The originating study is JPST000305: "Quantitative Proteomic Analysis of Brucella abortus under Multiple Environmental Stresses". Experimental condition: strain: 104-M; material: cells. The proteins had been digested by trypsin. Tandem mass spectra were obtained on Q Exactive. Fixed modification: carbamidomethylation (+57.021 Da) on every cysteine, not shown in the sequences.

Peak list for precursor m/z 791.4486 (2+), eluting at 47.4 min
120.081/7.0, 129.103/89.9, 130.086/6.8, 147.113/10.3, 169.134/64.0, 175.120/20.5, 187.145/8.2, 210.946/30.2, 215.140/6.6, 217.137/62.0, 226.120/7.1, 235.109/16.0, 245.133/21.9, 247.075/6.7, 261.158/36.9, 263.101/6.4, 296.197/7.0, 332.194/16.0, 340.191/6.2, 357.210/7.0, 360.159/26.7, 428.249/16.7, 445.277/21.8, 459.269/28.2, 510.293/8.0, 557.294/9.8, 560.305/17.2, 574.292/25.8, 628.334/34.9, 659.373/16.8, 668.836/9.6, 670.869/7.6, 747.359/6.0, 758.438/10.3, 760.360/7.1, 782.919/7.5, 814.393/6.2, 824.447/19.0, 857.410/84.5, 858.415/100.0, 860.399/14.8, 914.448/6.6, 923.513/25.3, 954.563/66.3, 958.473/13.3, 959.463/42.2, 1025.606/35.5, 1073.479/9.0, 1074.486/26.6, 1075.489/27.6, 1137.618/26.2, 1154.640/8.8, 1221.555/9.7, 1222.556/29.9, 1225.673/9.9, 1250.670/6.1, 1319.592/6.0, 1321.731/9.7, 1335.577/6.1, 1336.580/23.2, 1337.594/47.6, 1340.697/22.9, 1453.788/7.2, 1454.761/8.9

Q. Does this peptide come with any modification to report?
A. Modifications to report: none.

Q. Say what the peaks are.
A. 147.113: y1 +K, 261.158: y2 +N, 332.194: y3 +A, 445.277: y4 +L, 560.305: y5 +D, 659.373: y6 +V, 758.438: y7 +V, 954.563: y9 +PV, 1025.606: y10 +A, 1154.640: y11 +E, 1225.673: y12 +A, 1340.697: y13 +D, 670.869: y13++, 1453.788: y14 +L, 357.210: b3 +KLD, 428.249: b4 +A, 557.294: b5 +E, 628.334: b6 +A, 824.447: b8 +PV, 923.513: b9 +V, 1137.618: b11 +VD, 1321.731: b13 +LA, 129.103: y1-H2O, 130.086: y1-NH3, 340.191: b3-NH3, 782.919: precursor-NH3++, 296.197: int(PVV), 510.293: int(PVVVD)

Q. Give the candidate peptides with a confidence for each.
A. KLDAEAPVVVDLANK (secure)
Likely interfering peptide: IMDFDTPADDNVAR, 2+, precursor 790.36. Ions: 175.120: y1, 245.133: b2, 360.159: b3, 459.269: y4, 574.292: y5, 760.360: y7, 857.410: y8, 1073.479: y10, 1335.577: y12